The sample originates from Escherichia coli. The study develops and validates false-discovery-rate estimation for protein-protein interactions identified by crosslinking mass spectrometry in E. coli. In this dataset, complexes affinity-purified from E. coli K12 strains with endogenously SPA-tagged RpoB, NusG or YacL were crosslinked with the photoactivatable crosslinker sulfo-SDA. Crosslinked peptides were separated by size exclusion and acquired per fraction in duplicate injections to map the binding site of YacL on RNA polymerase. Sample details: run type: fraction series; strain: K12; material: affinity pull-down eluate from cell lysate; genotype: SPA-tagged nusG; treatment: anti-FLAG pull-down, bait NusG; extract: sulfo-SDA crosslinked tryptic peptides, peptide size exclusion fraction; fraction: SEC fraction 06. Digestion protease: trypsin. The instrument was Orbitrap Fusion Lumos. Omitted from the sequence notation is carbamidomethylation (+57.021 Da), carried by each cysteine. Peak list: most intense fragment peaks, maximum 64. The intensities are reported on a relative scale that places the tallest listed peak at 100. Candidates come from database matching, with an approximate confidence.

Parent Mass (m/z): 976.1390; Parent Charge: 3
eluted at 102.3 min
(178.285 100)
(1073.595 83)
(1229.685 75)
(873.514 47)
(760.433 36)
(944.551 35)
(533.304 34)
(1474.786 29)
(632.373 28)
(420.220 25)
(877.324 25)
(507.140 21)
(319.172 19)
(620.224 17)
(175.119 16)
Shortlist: {"DM(+15.99)EDLQEFESLVSSAGVEALQVITGSR": "99%"}
Modifications: oxidation on M2; Chemical formula: C123H200N32O48S; Precursor error: +1.3 ppm; Share of listed intensity explained: 83%; Backbone bonds with an ion: 14 of 26; Protein match: GTPase HflX (hflX, P25519); Organism: Escherichia coli
Assignments:
1073.60: y10
1229.69: y12
873.51: y8
760.43: y7
944.55: y9
533.30: y5
1474.79: y15
632.37: y6
420.22: y4
877.32: b7
507.14: b4
319.17: y3
620.22: b5
175.12: y1